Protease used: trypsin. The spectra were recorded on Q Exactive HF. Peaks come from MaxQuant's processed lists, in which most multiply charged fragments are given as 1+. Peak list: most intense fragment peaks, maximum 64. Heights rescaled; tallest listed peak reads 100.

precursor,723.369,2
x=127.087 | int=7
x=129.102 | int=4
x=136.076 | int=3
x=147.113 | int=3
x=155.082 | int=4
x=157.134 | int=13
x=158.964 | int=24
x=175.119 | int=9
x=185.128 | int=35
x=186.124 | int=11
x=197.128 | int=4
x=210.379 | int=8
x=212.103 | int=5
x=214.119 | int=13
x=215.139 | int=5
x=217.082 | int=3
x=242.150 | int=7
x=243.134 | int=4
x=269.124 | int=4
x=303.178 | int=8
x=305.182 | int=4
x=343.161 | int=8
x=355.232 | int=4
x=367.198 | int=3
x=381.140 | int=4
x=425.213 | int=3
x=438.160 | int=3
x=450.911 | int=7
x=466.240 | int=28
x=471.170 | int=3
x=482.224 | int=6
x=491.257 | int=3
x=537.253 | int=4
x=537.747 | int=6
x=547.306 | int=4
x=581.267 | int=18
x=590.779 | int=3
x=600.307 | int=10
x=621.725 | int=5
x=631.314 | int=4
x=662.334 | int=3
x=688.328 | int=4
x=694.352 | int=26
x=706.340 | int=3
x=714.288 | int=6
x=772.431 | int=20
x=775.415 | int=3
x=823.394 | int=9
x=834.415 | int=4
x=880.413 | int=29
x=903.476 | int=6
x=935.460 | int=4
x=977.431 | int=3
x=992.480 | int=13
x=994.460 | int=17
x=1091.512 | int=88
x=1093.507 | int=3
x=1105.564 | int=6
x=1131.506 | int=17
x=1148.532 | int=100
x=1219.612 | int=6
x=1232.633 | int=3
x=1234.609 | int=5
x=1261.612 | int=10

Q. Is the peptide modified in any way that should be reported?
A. None.

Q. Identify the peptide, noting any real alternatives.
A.
- IAIGPNGEIDYGAR [good]

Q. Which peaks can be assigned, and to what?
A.
1148.532  y11
1091.512  y10
185.128  b2
880.413  y8
466.240  y4
694.352  y6
581.267  y5
1131.506  y11-NH3
994.460  y9
157.134  a2
1261.612  y12
823.394  y7
175.119  y1
303.178  y3
127.087  internal-GP-CO
242.150  internal-AIG
537.747  y10-NH3++
215.139  internal-EI-CO
212.103  internal-PN
355.232  b4
155.082  internal-GP
243.134  internal-EI
537.253  y10-H2O++
269.124  internal-GPN
631.314  y12++
977.431  y9-NH3
136.076  imm Y

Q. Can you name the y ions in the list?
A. y1, y3, y4, y5, y6, y7, y8, y9, y10, y11 and y12.